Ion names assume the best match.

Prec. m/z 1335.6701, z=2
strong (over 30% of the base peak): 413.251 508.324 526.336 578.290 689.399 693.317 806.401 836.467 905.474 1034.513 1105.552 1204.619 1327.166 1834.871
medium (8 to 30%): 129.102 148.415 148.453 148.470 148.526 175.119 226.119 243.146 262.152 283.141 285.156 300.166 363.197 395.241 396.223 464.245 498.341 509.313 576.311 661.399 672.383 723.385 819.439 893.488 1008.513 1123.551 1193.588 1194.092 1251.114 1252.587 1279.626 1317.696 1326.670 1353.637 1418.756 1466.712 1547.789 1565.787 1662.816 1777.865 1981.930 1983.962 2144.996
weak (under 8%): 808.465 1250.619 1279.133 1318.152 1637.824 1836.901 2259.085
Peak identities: 175.12 = y1 | 262.15 = y2 | 363.20 = y3 | 464.25 = y4 | 578.29 = y5 | 693.32 = y6 | 806.40 = y7 | 905.47 = y8 | 1034.51 = y9 | 1105.55 = y10 | 1204.62 = y11 | 1317.70 = y12 | 1418.76 = y13 | 1547.79 = y14 | 1662.82 = y15 | 1777.87 = y16 | 1834.87 = y17 | 1981.93 = y18 | 2145.00 = y19 | 1193.59 = y21²⁺ | 1250.62 = y22²⁺ | 1279.13 = y23²⁺ | 285.16 = b3 | 413.25 = b4 | 526.34 = b5 | 689.40 = b6 | 836.47 = b7 | 893.49 = b8 | 1008.51 = b9 | 1123.55 = b10 | 1252.59 = b11 | 1353.64 = b12 | 1466.71 = b13 | 1565.79 = b14 | 395.24 = b4-H2O | 396.22 = b4-NH3 | 508.32 = b5-H2O | 509.31 = b5-NH3 | 819.44 = b7-NH3 | 498.34 = a5 | 1326.67 = prec-H2O²⁺ | 1327.17 = prec-NH3²⁺ | 243.15 = NK internal | 300.17 = GNK internal | 1194.09 = y21²⁺ M+1 | 1251.11 = y22²⁺ M+1 | 1279.63 = y23²⁺ M+1
Matches:
- IGNKLYFGDDETLVAEVIDNTTSR: 99%
Modified residues: none
Elemental formula: C116H184N30O42
Monoisotopic mass: 2669.3184 Da
Explained intensity: 88%
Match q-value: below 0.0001
Protein: S-adenosylmethionine:tRNA ribosyltransferase-isomerase (queA, F0RDQ5)
Protein's organism: Cellulophaga lytica
Precursor neutral mass: 2669.326 Da

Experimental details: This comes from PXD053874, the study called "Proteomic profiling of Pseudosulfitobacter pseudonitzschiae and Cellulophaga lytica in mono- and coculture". The study's record names Cellulophaga lytica and Pseudosulfitobacter pseudonitzschiae. The sample: material: cells from agar colonies; medium: RMAR agar (1.2% agar). Proteolysis: trypsin. MS2 spectra: HCD, acquired on Orbitrap Exploris 480.